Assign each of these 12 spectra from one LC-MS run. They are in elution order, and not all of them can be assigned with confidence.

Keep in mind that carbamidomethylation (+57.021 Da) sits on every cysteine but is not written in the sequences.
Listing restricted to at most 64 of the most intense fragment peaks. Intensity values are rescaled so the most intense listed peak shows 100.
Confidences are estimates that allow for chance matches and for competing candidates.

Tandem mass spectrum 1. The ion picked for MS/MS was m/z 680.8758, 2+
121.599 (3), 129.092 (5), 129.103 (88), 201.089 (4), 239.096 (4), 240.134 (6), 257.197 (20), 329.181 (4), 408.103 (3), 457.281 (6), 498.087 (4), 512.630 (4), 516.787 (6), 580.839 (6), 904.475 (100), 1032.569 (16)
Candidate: AEKKPATAASSTAK
Reliability: 0.60
Alternatives: something unlisted, 0.40
Assignments: {"904.475": "y10", "129.103": "y1-H2O", "257.197": "int. KK", "1032.569": "y11", "580.839": "y12++", "457.281": "b4", "516.787": "y11++", "329.181": "b3", "201.089": "b2"}

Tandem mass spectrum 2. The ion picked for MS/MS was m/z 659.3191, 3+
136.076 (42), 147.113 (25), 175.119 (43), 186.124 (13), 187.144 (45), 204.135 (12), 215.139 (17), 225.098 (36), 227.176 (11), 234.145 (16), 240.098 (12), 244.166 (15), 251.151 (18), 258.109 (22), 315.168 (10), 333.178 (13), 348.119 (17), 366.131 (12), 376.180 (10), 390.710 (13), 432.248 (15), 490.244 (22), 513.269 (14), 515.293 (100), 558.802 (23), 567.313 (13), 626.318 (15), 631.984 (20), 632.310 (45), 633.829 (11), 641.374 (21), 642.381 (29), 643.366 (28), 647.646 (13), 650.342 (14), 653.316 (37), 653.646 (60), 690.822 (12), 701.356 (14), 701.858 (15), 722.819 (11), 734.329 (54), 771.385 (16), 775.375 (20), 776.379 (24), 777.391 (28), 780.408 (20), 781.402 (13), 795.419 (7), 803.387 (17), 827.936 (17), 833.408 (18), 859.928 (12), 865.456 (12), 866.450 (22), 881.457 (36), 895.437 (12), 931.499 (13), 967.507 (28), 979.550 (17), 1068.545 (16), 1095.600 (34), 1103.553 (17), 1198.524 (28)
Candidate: QEIGM(ox)HQQIDHQPSVGR
Reliability: 0.90
Theoretical neutral mass: 1974.9330 Da; Precursor error: +1.2 ppm; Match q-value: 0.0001; Source protein: Gamma-soluble NSF attachment protein (100119319, A0A7M7G7Q1)
Assignments: {"515.293": "y5", "653.646": "p-NH3+++", "175.119": "y1", "653.316": "p-H2O+++", "258.109": "b2", "780.408": "y7", "803.387": "y14++", "771.385": "y14-CH4SO++", "626.318": "y6-NH3", "701.858": "y12++ isotope", "701.356": "y12++", "390.710": "y7++", "895.437": "y8", "240.098": "b2-H2O", "859.928": "y15++", "722.819": "b12-NH3++"}

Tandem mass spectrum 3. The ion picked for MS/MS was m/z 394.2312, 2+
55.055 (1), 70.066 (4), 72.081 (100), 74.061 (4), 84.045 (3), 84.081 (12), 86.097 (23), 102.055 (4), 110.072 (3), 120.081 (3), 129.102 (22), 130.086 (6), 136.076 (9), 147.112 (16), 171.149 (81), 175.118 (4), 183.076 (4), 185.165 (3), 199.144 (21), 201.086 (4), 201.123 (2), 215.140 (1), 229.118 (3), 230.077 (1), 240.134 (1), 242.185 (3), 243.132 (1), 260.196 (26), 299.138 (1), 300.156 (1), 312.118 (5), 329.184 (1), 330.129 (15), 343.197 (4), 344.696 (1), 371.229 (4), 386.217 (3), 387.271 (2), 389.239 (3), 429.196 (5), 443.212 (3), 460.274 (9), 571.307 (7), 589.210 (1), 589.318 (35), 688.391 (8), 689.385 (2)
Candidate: VVEAEIK
Reliability: 0.99
Theoretical neutral mass: 786.4487 Da; Precursor error: -1.1 ppm; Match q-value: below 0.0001; Source protein: Paramyosin (100114679, A0A7M7H8N9)
Assignments: {"72.081": "V immonium", "171.149": "a2", "589.318": "y5", "260.196": "y2", "86.097": "L/I immonium", "129.102": "y1-H2O", "199.144": "b2", "147.112": "y1", "330.129": "int. EAE", "84.081": "K-NH3 immonium", "460.274": "y4", "688.391": "y6", "571.307": "y5-H2O", "130.086": "y1-NH3", "312.118": "int. EAE-H2O", "429.196": "int. VEAE", "183.076": "int. EA-H2O", "371.229": "y3-H2O", "201.086": "int. EA", "102.055": "E immonium", "229.118": "int. VE", "84.045": "E-H2O immonium", "389.239": "y3", "242.185": "y2-H2O", "443.212": "int. EAEI", "201.123": "int. VE-CO", "215.140": "int. EI-CO", "344.696": "y6++", "243.132": "int. EI", "300.156": "int. VEA"}

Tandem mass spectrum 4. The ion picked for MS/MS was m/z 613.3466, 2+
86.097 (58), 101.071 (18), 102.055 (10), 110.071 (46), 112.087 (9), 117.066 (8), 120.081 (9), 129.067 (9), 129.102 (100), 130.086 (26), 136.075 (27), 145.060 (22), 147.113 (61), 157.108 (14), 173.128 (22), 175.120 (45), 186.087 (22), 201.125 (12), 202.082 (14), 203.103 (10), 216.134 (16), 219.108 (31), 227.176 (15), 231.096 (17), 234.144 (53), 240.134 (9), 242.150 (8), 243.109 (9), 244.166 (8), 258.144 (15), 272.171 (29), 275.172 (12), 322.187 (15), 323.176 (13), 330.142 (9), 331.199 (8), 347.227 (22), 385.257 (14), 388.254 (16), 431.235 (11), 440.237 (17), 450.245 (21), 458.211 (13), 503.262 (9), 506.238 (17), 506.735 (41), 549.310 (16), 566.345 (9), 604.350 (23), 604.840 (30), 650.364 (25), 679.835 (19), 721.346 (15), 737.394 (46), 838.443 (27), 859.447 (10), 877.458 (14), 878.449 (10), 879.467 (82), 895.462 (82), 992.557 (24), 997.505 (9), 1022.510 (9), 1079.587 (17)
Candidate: RPLAAGPTDLSK
Reliability: 0.90
Theoretical neutral mass: 1224.6826 Da; Precursor error: -3.3 ppm; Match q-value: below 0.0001; Source protein: E3 SUMO-protein ligase RanBP2 (100120774, A0A7M7H287)
Assignments: {"129.102": "y1-H2O", "879.467": "b9", "147.113": "y1", "86.097": "L/I immonium", "234.144": "y2", "604.840": "p-NH3++", "130.086": "y1-NH3", "992.557": "b10", "604.350": "p-H2O++", "347.227": "y3", "440.237": "b9++", "1079.587": "b11", "549.310": "b6-NH3", "216.134": "y2-H2O", "431.235": "b9-H2O++", "859.447": "y9", "566.345": "b6", "112.087": "R-NH3 immonium"}

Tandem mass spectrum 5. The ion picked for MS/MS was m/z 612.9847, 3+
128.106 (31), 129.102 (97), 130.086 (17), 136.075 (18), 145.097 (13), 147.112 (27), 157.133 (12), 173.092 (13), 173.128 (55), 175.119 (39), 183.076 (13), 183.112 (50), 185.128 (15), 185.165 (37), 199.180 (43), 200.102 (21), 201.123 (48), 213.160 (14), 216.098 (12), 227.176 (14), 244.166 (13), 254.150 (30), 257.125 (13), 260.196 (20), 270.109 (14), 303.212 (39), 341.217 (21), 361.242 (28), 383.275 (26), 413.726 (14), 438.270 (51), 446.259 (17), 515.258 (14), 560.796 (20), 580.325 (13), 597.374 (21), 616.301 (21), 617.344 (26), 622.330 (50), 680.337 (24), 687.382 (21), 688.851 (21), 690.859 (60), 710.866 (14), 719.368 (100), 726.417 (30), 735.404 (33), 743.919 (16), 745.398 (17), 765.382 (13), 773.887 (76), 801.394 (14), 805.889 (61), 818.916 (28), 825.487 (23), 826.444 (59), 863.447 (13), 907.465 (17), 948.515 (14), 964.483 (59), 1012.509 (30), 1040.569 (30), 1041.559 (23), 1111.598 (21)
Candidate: VTAQGPGDASQVEHVTLK
Reliability: 0.99
Theoretical neutral mass: 1835.9377 Da; Precursor error: -3.0 ppm; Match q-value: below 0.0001; Source protein: Uncharacterized protein (A0A7M7J570)
Assignments: {"719.368": "y14++", "129.102": "y1-H2O", "690.859": "y13++", "173.128": "a2", "183.112": "b2-H2O", "201.123": "b2", "726.417": "y6", "254.150": "b3-H2O", "1040.569": "y9", "818.916": "y16++", "361.242": "y3", "147.112": "y1", "825.487": "y7", "597.374": "y5", "1111.598": "y10", "260.196": "y2", "130.086": "y1-NH3", "270.109": "int. PGD", "244.166": "a3", "257.125": "int. AQG"}

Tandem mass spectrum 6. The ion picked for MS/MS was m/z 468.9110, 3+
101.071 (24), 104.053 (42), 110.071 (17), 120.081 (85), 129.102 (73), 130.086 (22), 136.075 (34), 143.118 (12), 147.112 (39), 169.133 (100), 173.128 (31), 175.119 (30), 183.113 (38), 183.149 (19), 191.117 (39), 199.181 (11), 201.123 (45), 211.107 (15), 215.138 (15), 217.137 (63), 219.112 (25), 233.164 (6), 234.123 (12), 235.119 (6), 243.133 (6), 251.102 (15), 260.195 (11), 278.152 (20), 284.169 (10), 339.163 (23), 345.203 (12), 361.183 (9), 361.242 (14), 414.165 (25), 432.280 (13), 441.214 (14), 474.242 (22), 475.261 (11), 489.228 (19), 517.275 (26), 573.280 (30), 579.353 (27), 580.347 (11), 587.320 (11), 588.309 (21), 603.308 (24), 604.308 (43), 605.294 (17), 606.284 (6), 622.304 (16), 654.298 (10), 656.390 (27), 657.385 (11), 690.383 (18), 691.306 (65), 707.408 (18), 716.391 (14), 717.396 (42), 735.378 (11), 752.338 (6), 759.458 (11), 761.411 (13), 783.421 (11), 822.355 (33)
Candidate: QHGWLPISAMHK
Reliability: 0.90
Theoretical neutral mass: 1403.7132 Da; Precursor error: -1.5 ppm; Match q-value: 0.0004; Source protein: NADH dehydrogenase [ubiquinone] flavoprotein 2, mitochondrial (100115243, A0A7M6UG73)
Assignments: {"129.102": "y1-H2O", "604.308": "b5-H2O", "104.053": "M immonium", "147.112": "y1", "573.280": "y5", "101.071": "a1", "130.086": "y1-NH3", "605.294": "b5-NH3", "110.071": "H immonium", "622.304": "b5", "783.421": "y7", "284.169": "y2", "235.119": "y4-NH3++"}

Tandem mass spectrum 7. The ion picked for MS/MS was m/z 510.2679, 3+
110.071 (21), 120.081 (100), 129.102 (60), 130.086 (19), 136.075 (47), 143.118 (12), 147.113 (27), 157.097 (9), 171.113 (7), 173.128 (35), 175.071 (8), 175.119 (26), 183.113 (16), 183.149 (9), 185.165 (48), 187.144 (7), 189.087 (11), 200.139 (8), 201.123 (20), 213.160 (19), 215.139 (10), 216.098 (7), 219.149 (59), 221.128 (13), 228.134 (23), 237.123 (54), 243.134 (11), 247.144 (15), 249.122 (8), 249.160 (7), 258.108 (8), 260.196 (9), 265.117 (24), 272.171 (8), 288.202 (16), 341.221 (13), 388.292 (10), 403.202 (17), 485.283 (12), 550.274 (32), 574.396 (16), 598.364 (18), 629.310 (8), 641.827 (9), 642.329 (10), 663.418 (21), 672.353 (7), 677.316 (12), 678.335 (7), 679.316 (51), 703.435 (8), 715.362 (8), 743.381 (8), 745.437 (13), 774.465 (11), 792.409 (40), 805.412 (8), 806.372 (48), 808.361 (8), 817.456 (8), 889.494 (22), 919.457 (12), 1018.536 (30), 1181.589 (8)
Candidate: VFTYEDAESVKIK
Reliability: 0.99
Theoretical neutral mass: 1527.7821 Da; Precursor error: -0.1 ppm; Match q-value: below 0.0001; Source protein: GH18 domain-containing protein (100117036, A0A7M7G3R0)
Assignments: {"120.081": "F immonium", "129.102": "y1-H2O", "219.149": "a2", "136.075": "Y immonium", "1018.536": "y9", "147.113": "y1", "889.494": "y8", "130.086": "y1-NH3", "574.396": "y5", "247.144": "b2", "774.465": "y7", "642.329": "y11++ isotope", "388.292": "y3", "260.196": "y2", "641.827": "y11++", "715.362": "y12++", "703.435": "y6", "808.361": "b7-H2O", "1181.589": "y10"}

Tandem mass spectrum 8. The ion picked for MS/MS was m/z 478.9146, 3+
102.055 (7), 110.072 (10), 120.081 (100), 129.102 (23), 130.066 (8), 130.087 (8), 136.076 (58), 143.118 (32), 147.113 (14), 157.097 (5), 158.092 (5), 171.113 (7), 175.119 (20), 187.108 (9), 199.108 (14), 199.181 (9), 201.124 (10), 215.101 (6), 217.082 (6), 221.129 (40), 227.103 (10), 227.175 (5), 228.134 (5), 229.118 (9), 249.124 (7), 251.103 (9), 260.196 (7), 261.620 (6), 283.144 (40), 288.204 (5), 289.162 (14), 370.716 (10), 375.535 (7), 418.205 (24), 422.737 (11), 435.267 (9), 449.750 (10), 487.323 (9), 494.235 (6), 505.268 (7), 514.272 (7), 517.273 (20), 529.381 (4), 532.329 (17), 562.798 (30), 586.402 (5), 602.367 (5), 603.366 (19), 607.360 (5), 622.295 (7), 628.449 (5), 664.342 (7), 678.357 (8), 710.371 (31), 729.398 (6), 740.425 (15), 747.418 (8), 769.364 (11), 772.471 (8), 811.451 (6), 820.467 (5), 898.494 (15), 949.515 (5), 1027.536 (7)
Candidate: FYPESAHALMLR
Reliability: 0.90
Theoretical neutral mass: 1433.7126 Da; Precursor error: +6.6 ppm; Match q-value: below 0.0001; Source protein: CRAL-TRIO domain-containing protein (A0A7M7QIM4)
Assignments: {"120.081": "F immonium", "136.076": "Y immonium", "283.144": "a2", "562.798": "y10++", "175.119": "y1", "603.366": "y5", "532.329": "y4", "898.494": "y8", "740.425": "y6", "199.108": "int. PE-CO", "370.716": "y6++", "227.103": "int. PE", "110.072": "H immonium", "449.750": "y8++", "514.272": "y9++", "1027.536": "y9", "375.535": "y10+++", "102.055": "E immonium", "505.268": "y9-H2O++", "217.082": "int. ES", "288.204": "y2", "158.092": "y1-NH3"}
Probable co-eluting peptide: AGHNLEFFVEGGR/3 at m/z 478.24, with y3 289.162, y4 418.205, y5 517.273, b6 622.295, y6 664.342, b7 769.364

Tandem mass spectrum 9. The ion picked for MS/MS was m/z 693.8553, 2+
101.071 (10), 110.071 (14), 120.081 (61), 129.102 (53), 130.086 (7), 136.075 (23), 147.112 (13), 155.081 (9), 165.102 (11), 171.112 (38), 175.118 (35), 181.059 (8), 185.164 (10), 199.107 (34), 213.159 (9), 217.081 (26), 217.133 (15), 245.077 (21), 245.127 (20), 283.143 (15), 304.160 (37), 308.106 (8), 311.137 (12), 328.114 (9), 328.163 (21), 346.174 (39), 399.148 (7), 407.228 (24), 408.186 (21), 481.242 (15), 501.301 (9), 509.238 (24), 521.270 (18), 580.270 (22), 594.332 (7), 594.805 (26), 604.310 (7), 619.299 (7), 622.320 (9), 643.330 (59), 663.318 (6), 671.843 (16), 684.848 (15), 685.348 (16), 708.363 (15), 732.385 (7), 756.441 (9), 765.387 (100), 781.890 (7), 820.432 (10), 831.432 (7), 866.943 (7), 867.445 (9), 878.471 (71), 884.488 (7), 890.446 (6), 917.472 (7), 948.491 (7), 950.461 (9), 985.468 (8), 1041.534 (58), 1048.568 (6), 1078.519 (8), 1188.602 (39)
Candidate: TPFYLGKFEER
Reliability: 0.99
Theoretical neutral mass: 1385.6980 Da; Precursor error: -1.4 ppm; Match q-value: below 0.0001; Source protein: glutathione transferase (100116992, K7J2N2)
Assignments: {"765.387": "y6", "878.471": "y7", "120.081": "F immonium", "643.330": "y10++", "1041.534": "y8", "346.174": "b3", "1188.602": "y9", "171.112": "a2", "304.160": "y2", "175.118": "y1", "199.107": "b2", "594.805": "y9++", "509.238": "b4", "136.075": "Y immonium", "580.270": "y4", "328.163": "b3-H2O", "245.127": "int. PF", "521.270": "y8++", "685.348": "p-H2O++ isotope", "684.848": "p-H2O++", "217.133": "int. PF-CO", "283.143": "int. FY-CO", "481.242": "a4", "708.363": "y5", "311.137": "int. FY", "622.320": "b5", "604.310": "b5-H2O"}

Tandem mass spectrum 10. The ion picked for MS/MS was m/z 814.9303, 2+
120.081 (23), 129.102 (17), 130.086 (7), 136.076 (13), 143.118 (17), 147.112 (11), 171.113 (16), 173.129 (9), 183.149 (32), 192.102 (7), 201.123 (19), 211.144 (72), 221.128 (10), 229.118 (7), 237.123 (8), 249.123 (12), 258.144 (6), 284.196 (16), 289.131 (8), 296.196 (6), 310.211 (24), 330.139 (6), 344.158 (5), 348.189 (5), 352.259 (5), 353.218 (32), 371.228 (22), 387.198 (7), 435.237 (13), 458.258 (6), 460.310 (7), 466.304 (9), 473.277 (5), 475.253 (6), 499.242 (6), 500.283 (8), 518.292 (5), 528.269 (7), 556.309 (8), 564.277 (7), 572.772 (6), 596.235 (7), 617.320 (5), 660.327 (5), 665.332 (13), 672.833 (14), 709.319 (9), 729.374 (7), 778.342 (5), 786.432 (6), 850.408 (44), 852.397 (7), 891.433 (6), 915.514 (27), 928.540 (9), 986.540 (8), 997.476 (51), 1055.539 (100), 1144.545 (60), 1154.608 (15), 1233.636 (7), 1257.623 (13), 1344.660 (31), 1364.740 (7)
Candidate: YTPLVPGDYYISIK
Reliability: 0.90
Theoretical neutral mass: 1627.8498 Da; Precursor error: -2.3 ppm; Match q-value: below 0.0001
Assignments: {"1055.539": "y9", "310.211": "int. PLV", "129.102": "y1-H2O", "1154.608": "y10", "136.076": "Y immonium", "147.112": "y1", "709.319": "int. PGDYYI", "237.123": "a2", "556.309": "b5-H2O", "528.269": "y9++", "1364.740": "y12", "130.086": "y1-NH3", "596.235": "int. PGDYY", "460.310": "y4", "786.432": "y6", "475.253": "b4", "344.158": "b3-H2O"}
Probable co-eluting peptide: GLISLFFGQTECKK/2 at m/z 814.43, with b2 171.113, b3 284.196, b4 371.228, y3 435.237, y4 564.277, y7 850.408, y8 997.476, y9 1144.545, y10 1257.623, y11 1344.660

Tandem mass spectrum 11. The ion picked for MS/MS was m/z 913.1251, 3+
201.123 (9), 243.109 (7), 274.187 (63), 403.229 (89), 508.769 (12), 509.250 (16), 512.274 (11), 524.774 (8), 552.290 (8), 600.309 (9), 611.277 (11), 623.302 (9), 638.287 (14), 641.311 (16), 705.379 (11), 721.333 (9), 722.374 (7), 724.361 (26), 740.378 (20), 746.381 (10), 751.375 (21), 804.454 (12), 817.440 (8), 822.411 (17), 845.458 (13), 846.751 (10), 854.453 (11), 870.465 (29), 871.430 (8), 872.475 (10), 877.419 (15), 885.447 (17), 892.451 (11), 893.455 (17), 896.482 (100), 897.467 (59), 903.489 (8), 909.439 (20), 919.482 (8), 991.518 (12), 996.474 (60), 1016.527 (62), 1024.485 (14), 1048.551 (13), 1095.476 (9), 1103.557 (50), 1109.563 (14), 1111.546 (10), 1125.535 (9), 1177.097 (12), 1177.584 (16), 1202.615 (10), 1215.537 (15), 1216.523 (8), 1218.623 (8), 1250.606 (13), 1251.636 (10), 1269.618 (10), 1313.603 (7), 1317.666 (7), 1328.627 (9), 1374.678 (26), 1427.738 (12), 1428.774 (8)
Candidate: LGGTAFAQVYNQLGDVSPDVESASAIK
Reliability: 0.90
Theoretical neutral mass: 2736.3606 Da; Precursor error: -2.6 ppm; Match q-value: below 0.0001; Source protein: Phosphoribosylformylglycinamidine synthase (A0A7M7QV66)
Assignments: {"1016.527": "y10", "1103.557": "y11", "1374.678": "y14", "845.458": "b9", "1250.606": "b12", "508.769": "y10++", "804.454": "y8", "705.379": "y7", "746.381": "b8", "1202.615": "y12", "600.309": "b7-H2O", "201.123": "y4-NH3++", "919.482": "y9", "552.290": "y11++", "1317.666": "y13"}

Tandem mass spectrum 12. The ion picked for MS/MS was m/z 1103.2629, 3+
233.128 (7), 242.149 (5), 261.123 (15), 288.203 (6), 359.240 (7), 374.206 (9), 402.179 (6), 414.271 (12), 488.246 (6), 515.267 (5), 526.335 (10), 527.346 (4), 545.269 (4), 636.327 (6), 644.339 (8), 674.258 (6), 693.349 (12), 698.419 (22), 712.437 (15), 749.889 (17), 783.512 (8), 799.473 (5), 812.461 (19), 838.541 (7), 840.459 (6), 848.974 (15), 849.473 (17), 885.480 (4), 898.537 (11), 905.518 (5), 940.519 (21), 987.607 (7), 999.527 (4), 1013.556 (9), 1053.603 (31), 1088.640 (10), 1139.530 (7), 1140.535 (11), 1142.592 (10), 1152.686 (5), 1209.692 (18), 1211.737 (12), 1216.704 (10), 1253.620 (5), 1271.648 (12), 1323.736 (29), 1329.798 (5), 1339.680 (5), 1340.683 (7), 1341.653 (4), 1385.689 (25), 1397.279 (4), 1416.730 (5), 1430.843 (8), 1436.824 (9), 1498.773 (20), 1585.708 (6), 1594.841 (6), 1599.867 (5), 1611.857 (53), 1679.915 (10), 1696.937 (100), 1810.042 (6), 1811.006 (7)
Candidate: KGQVLSVSVDEENIIPYINGVLQNPELALR
Reliability: 0.99
Theoretical neutral mass: 3306.7824 Da; Precursor error: -4.7 ppm; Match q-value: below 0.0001; Source protein: Clathrin heavy chain (100114717, A0A7M7LK07)
Assignments: {"1696.937": "y15", "1611.857": "b15", "1053.603": "y9", "1323.736": "y12", "1385.689": "b13", "698.419": "y6", "940.519": "y8", "1498.773": "b14", "812.461": "y7", "1209.692": "y11", "749.889": "b14++", "849.473": "y15++ isotope", "848.974": "y15++", "712.437": "b7", "261.123": "int. PY", "1271.648": "b12", "693.349": "b13++", "898.537": "b9", "1679.915": "y15-NH3", "526.335": "b5", "1013.556": "b10", "1436.824": "y13", "374.206": "int. IPY", "644.339": "int. PYINGV", "233.128": "int. PY-CO", "359.240": "y3", "636.327": "b12++", "488.246": "int. PYIN", "1594.841": "b15-NH3", "840.459": "y15-NH3++", "288.203": "y2", "905.518": "y16++", "799.473": "b8", "242.149": "int. LQ", "545.269": "int. PYING"}

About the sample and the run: Biological source: Nasonia vitripennis. Proteomic profiling of heads, legs and testes of Nasonia vitripennis males across four successive pupal stages (white, red-eyed white, bicolor, black nymph), with a focus on testis differentiation. Each tissue and stage was sampled as three independent pools of 64 wasps. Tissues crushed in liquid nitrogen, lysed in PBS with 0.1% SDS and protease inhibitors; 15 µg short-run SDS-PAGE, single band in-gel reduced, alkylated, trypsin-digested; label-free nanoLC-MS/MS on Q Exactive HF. Enzyme used for proteolysis: trypsin. MS/MS acquired on Q Exactive HF.